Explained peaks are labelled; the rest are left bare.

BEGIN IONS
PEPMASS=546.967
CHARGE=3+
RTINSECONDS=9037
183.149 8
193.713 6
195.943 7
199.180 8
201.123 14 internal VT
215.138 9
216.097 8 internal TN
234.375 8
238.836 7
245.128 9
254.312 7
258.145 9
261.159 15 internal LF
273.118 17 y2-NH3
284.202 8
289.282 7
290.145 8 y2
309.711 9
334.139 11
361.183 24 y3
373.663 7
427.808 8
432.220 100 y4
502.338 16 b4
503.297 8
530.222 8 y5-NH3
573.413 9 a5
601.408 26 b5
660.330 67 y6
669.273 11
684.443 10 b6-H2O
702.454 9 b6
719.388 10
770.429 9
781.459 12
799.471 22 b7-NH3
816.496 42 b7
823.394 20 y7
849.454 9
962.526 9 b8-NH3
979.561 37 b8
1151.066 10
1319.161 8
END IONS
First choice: KLFLVTNYLDAADR
Reliability: 0.99
Other possibilities: none
Modified residues: none | Chemical formula: C75H119N19O22 | Explained intensity: 69% | Backbone bonds with an ion: 8 of 13 | Source protein: Anthranilate synthase component 1 (trpE, Q8KCH3) | Residues: 179-192 | Organism: Chlorobaculum tepidum | Neutral mass: 1637.879 Da

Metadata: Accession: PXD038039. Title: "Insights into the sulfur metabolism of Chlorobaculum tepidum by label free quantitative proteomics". The sample was obtained from Chlorobaculum tepidum TLS. Sample conditions: material: whole cell lysate; time: 40 hours post incubation. Proteins were proteolysed with trypsin. MS2 fragmentation method: HCD.